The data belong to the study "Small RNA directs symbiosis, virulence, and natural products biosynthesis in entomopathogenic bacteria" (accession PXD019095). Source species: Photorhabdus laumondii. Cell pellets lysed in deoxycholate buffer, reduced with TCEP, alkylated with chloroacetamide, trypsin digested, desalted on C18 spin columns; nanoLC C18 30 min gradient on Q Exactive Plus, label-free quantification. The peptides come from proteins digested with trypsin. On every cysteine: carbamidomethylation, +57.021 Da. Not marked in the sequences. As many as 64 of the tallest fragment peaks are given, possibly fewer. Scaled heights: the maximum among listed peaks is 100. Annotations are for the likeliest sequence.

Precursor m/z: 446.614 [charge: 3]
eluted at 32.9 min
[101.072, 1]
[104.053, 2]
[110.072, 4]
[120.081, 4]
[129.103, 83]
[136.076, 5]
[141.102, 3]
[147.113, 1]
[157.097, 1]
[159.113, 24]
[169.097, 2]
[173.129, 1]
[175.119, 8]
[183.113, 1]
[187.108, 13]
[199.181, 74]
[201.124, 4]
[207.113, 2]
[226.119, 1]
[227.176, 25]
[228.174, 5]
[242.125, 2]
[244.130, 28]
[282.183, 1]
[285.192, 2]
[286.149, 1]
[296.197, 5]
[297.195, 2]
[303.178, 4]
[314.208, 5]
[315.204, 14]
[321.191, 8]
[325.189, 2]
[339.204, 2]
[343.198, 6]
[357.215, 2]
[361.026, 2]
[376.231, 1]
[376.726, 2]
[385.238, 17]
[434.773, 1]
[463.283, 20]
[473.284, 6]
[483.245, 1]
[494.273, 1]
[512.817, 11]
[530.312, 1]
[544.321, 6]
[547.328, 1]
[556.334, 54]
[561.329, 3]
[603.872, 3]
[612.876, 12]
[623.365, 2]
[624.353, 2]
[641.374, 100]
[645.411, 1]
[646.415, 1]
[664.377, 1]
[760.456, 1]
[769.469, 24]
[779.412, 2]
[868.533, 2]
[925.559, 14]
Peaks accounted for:
175.12 y1
303.18 y3
473.28 y5
544.32 y6
641.37 y7
321.19 y7^2
769.47 y8
385.24 y8^2
868.53 y9
434.77 y9^2
925.56 y10
463.28 y10^2
512.82 y11^2
556.33 y12^2
612.88 y13^2
227.18 b2
314.21 b3
286.15 y3-17
624.35 y7-17
376.73 y8-17^2
547.33 y12-18^2
603.87 y13-18^2
296.20 b3-18
199.18 a2
129.10 VG-28 internal
141.10 PA-28 internal
157.10 VG internal
159.11 SV-28 internal
169.10 PA internal
173.13 LS-28 internal
183.11 LS-18 internal
187.11 SV internal
201.12 LS internal
226.12 PAG internal
228.17 VK internal
244.13 SVG internal
285.19 GVK internal
297.20 KPA internal
339.20 PAGL internal
343.20 SVGV internal
357.22 LSVG internal
Candidate: LLSVGVKPAGLGAR
Assignment confidence: very strong
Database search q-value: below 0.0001
Protein match: Aminomethyltransferase (gcvT, Q7N197)
Protein's organism: Photorhabdus laumondii
Measured neutral mass: 1336.820 Da